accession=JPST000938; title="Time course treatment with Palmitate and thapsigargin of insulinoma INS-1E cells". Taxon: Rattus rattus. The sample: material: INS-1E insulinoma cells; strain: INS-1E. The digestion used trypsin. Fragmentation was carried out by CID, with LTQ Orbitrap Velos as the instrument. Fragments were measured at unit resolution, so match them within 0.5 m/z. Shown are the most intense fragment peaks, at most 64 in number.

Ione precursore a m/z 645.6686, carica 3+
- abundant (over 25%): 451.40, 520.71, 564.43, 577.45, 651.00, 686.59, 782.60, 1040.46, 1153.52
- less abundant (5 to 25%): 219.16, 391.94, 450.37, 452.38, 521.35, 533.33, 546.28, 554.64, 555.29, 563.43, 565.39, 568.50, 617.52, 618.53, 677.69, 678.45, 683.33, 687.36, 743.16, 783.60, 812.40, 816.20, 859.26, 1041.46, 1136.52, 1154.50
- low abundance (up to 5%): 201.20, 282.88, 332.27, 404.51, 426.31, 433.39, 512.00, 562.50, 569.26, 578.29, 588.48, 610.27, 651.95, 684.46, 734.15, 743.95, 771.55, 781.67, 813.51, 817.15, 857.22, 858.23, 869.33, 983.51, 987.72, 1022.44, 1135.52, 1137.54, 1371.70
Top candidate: (ac)-M(ox)DHLQEGNGIFALK(itraq8) [high]
Molecular formula: C78[13C]7H135N22[15N]O26S
Calculated monoisotopic mass: 1933.9875 Da
Precursor error: -1.8 ppm
Matched intensity: 79%
Cleavages seen: 11 of 13
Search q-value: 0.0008
Observed mass: 1933.984 Da
Explained peaks:
- y1+, 451.40
- y2+, 564.43
- y2++, 282.88
- y4+, 782.60
- y4++, 391.94
- y8++, 562.50
- y12++, 816.20
- b4+, 555.29
- b5+, 683.33
- b6+, 812.40
- b7+, 869.33
- b8+, 983.51
- b9+, 1040.46
- b9++, 520.71
- b10+, 1153.52
- b10++, 577.45
- b11++, 651.00
- b12+, 1371.70
- b12++, 686.59
- b13++, 743.16
- y1-H2O+, 433.39
- y3-H2O+, 617.52
- b7-H2O++, 426.31
- b9-H2O+, 1022.44
- b10-H2O+, 1135.52
- b10-NH3+, 1136.52
- b10-H2O++, 568.50
- y1+ isotope, 452.38
- y2+ isotope, 565.39
- b5+ isotope, 684.46
- y4+ isotope, 783.60
- b6+ isotope, 813.51
- b9+ isotope, 1041.46
- b10-NH3+ isotope, 1137.54
- b10+ isotope, 1154.50